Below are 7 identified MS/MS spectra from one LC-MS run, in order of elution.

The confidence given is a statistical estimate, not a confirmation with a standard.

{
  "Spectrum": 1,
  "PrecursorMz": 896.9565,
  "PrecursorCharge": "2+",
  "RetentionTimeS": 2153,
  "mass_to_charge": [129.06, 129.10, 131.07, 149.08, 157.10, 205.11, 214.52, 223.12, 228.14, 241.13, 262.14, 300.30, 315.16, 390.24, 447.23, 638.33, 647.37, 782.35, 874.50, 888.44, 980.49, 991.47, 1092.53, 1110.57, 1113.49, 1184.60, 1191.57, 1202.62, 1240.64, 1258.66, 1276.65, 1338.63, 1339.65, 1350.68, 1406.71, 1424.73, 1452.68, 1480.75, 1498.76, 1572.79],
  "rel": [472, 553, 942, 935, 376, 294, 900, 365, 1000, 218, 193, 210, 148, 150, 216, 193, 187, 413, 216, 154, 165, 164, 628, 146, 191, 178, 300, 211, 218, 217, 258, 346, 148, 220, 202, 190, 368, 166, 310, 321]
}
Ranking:
- GVAINFVTNDDKEKDK (prob. 0.99)
Mods: none
Cleavages seen: 7 of 15
Organism: Plasmodium falciparum
Precursor neutral mass: 1791.898 Da
Peaks accounted for: 228.14 (b3), 1092.53 (y9), 129.10 (a2), 157.10 (b2), 262.14 (y2), 647.37 (y5), 991.47 (y8), 888.44 (precursor-NH3 2+), 390.24 (y3), 315.16 (internal-VTN)

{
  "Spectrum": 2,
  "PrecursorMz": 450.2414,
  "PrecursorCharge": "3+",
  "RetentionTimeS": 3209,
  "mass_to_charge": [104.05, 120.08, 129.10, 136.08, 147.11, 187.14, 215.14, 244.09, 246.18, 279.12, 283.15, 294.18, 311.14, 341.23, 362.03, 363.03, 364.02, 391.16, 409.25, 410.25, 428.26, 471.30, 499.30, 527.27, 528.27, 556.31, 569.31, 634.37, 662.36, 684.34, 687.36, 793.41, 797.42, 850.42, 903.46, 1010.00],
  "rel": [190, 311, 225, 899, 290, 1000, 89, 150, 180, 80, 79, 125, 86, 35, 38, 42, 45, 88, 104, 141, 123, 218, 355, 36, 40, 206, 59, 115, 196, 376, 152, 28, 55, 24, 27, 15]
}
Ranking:
- RALSAYMFYVK (prob. 0.99)
Mods: none
Cleavages seen: 8 of 10
Organism: Plasmodium falciparum
Precursor neutral mass: 1347.702 Da
Peaks accounted for: 136.08 (immonium Y), 499.30 (b5), 120.08 (immonium F), 147.11 (y1), 129.10 (y1-H2O), 471.30 (a5), 556.31 (y4), 662.36 (b6), 104.05 (immonium M), 246.18 (y2), 687.36 (y5), 410.25 (b4-H2O), 428.26 (b4), 634.37 (a6), 409.25 (y3), 311.14 (internal-FY), 279.12 (internal-MF), 283.15 (internal-FY-CO), 341.23 (b3), 793.41 (b7), 850.42 (y6)

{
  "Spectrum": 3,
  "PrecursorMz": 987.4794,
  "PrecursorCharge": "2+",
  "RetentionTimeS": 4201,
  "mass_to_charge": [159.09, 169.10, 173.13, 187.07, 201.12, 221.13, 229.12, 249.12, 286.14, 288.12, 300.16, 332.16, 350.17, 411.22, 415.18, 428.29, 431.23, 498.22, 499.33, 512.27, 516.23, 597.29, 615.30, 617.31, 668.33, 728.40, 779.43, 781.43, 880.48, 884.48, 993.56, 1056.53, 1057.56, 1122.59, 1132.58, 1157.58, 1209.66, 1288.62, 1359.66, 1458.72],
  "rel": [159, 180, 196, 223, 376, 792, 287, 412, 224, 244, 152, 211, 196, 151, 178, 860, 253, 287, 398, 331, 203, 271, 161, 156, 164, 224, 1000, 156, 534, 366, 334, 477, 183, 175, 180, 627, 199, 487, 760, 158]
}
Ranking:
- DLGETVAMTGDGVNDAPALK (prob. 0.99)
Mods: none
Cleavages seen: 12 of 19
Organism: Plasmodium falciparum
Precursor neutral mass: 1972.944 Da
Peaks accounted for: 428.29 (y4), 1359.66 (y14), 1157.58 (y12), 1288.62 (y13), 1056.53 (y11), 499.33 (y5), 201.12 (a2), 884.48 (y9), 498.22 (b5-H2O), 229.12 (b2), 597.29 (b6-H2O), 288.12 (internal-GET), 286.14 (b3), 728.40 (y7), 187.07 (internal-GE), 516.23 (b5), 169.10 (internal-AP), 415.18 (b4), 668.33 (b7-H2O), 615.30 (b6), 1458.72 (y15), 300.16 (internal-LGE)

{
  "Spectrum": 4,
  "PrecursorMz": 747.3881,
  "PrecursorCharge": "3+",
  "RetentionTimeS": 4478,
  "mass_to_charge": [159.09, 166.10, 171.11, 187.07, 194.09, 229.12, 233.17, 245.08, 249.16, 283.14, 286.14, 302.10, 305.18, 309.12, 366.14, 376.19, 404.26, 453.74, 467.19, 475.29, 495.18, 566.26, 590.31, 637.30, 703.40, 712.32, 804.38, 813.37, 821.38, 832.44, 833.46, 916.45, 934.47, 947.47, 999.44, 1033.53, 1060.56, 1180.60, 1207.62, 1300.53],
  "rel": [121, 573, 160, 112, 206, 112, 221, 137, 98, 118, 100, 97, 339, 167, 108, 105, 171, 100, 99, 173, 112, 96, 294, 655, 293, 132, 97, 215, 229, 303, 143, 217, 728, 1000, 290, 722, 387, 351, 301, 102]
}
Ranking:
- VAEEHAPSIVFIDEIDAVGTK (prob. 0.99)
Mods: none
Cleavages seen: 14 of 20
Organism: Plasmodium falciparum
Precursor neutral mass: 2239.142 Da
Peaks accounted for: 947.47 (y9), 934.47 (b9), 1033.53 (b10), 637.30 (b6), 1060.56 (y10), 1180.60 (b11), 305.18 (y3), 832.44 (y8), 1207.62 (y11), 590.31 (y6), 703.40 (y7), 821.38 (b8), 916.45 (b9-H2O), 475.29 (y5), 404.26 (y4), 171.11 (b2), 245.08 (internal-DE), 187.07 (internal-DA), 229.12 (internal-ID), 376.19 (internal-FID), 286.14 (internal-DAV), 467.19 (internal-AEEH), 566.26 (b5)

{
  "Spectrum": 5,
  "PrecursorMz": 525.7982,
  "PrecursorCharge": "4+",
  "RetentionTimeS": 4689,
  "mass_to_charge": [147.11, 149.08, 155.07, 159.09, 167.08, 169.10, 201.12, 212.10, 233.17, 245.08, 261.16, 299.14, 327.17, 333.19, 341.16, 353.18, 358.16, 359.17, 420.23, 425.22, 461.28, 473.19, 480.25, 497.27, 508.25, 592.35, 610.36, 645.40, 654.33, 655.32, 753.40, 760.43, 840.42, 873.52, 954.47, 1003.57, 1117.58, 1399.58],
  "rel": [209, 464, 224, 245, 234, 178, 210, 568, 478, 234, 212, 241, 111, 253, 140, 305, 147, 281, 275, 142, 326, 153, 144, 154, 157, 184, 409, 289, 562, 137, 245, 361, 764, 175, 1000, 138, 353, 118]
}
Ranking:
- EKAPAIIFIDELDAIGTKR (prob. 0.90)
Mods: none
Cleavages seen: 7 of 18
Organism: Plasmodium falciparum
Precursor neutral mass: 2099.164 Da
Peaks accounted for: 610.36 (b6), 760.43 (y7), 1117.58 (y10), 461.28 (y4), 645.40 (y6), 592.35 (b6-H2O), 873.52 (y8), 497.27 (b5), 473.19 (internal-DELD), 358.16 (internal-IDE), 480.25 (b5-NH3)

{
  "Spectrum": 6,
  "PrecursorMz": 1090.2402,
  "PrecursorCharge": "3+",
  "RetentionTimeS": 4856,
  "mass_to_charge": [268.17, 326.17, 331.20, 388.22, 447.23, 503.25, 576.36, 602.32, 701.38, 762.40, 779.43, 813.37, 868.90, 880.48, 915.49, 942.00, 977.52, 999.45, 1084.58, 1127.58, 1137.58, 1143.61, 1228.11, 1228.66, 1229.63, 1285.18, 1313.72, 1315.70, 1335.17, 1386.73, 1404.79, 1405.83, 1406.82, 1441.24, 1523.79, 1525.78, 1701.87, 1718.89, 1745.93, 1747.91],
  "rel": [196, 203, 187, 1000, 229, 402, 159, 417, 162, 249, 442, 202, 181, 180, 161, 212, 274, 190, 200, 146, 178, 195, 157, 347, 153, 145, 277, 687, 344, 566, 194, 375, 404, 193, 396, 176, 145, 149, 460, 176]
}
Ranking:
- VINDRFGIVEGLMTTVHASTANQLVVDGPSK (prob. 0.90)
Mods: none
Cleavages seen: 14 of 30
Organism: Plasmodium falciparum
Precursor neutral mass: 3267.699 Da
Peaks accounted for: 388.22 (y4), 1315.70 (y13), 1386.73 (y14), 1745.93 (b16), 602.32 (y6), 503.25 (y5), 1523.79 (y15), 1228.66 (y12), 1313.72 (b12), 977.52 (b18 2+), 762.40 (y15 2+), 942.00 (b17 2+), 1084.58 (precursor-NH3 3+), 1143.61 (b10), 1441.24 (b27 2+), 331.20 (y3), 701.38 (y7), 915.49 (b8), 1228.11 (b23 2+), 1127.58 (y11)

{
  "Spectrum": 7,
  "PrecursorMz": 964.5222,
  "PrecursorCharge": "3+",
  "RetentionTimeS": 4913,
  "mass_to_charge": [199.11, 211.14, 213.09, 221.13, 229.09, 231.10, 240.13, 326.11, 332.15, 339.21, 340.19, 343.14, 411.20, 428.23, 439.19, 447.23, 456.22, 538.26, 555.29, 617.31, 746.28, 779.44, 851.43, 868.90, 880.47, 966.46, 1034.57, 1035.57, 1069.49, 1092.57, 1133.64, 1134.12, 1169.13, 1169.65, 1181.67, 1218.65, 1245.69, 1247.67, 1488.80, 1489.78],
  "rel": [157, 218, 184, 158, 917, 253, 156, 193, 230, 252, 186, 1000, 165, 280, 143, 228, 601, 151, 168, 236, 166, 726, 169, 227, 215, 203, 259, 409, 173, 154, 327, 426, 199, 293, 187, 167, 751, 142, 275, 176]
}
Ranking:
- NNNIVAPTPIQIQGWPIALSGKDM(+15.99)IGK (prob. 0.90)
Mods: oxidation on M24
Cleavages seen: 8 of 26
Organism: Plasmodium falciparum
Precursor neutral mass: 2890.545 Da
Peaks accounted for: 343.14 (b3), 229.09 (b2), 1245.69 (y12), 456.22 (b4), 428.23 (a4), 1488.80 (y14), 1034.57 (b10), 447.23 (y4-NH3), 211.14 (internal-PI), 1169.13 (y22 2+), 326.11 (b3-NH3), 851.43 (y8), 555.29 (b5), 1218.65 (y23 2+), 199.11 (internal-PT), 538.26 (b5-NH3), 439.19 (b4-NH3)

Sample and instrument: The biological source of the sample is Plasmodium falciparum 3D7. Formaldehyde cross-linked ring-stage parasites, nuclear chromatin sonicated, anti-HA immunoprecipitation of dCas9-3HA, on-bead trypsin/LysC digestion, C18 StageTip desalting; nanoLC-MS/MS data-dependent label-free on Q Exactive HF-X. Peptides were produced with trypsin as the protease. The fragmentation method was HCD, and the measurements were made on Q Exactive HF-X.